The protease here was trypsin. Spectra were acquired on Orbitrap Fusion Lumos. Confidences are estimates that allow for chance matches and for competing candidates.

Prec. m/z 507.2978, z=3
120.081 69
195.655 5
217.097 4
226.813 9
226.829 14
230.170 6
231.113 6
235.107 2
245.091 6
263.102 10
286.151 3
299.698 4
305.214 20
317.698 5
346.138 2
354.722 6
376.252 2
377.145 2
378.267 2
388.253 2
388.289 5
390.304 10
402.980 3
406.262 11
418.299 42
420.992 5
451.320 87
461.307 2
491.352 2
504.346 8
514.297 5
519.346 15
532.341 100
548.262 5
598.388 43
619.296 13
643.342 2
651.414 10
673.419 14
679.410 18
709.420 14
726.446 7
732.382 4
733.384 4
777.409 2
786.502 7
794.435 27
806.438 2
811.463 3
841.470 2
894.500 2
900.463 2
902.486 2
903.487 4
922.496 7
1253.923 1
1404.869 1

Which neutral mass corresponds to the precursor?
Subtract 1.00728 from the m/z and multiply the result by 3: 1518.872 Da.

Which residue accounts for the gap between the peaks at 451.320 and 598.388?
Gap: 147.068 | Match: phenylalanine (F) | Residue mass: 147.068

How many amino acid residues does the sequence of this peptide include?
Number of residues: 7.

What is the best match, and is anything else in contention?
(+304.21)-LNFDQFK(+304.21)
Posterior probability: 99%
Also possible: n/a

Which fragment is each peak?
b2 at 532.341; y1 at 451.320; imm(F) at 120.081; y2 at 598.388; b1 at 418.299; b4 at 794.435; tag ion at 305.214; b3 at 679.410; y3-NH3 at 709.420; a1 at 390.304; internal-FD at 263.102; a3 at 651.414; a2 at 504.346; b5 at 922.496; y3 at 726.446; y2²⁺ at 299.698; b4-NH3 at 777.409; internal-FD-CO at 235.107; internal-NFD at 377.145; a5 at 894.500; y4 at 841.470

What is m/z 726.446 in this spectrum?
m/z 726.446 is due to y3, that is, the last 3 residues (QFK), charge 1+.

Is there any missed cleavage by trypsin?
No site was missed.

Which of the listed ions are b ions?
b1, b2, b3, b4 and b5.

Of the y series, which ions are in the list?
y1, y2, y3 and y4.